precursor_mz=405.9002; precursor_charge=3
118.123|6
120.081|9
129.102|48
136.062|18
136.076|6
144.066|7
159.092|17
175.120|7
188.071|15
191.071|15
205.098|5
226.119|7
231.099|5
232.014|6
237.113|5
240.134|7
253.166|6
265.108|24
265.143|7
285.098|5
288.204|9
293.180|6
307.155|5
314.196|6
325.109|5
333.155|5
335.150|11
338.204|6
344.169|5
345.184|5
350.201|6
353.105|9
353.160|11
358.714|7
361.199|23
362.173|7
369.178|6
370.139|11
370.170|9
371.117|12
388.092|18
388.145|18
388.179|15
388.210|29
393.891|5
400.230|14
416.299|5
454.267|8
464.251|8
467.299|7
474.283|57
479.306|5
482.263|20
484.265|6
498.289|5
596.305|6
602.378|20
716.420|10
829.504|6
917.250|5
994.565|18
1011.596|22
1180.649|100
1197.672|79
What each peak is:
y1 +W: 205.098
y2 +R: 361.199
y3 +I: 474.283
y4 +K: 602.378
y5 +N: 716.420
y5++: 358.714
y6 +I: 829.504
y7++ +K: 479.306
b8: 1011.596
y2-NH3: 344.169
y4-NH3++: 293.180
y5-NH3++: 350.201
b3-H2O: 369.178
b4-H2O: 482.263
b5-H2O: 596.305
b8-NH3: 994.565
a2: 231.099
imm. W: 159.092
Proposed peptides:
1) EEKINKIRW (prob. 99%)
Molecular formula: C55H90N16O15; Theoretical neutral mass: 1214.6772 Da; Precursor mass error: +1.3 ppm; Share of listed intensity explained: 28%; Backbone bonds with an ion: 7 of 8; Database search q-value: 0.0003; Precursor neutral mass: 1214.679 Da

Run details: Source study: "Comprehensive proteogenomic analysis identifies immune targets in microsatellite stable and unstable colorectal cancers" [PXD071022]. The origin of the sample is Homo sapiens. Sample preparation did not include digestion with a protease. Instrument | Orbitrap Ascend.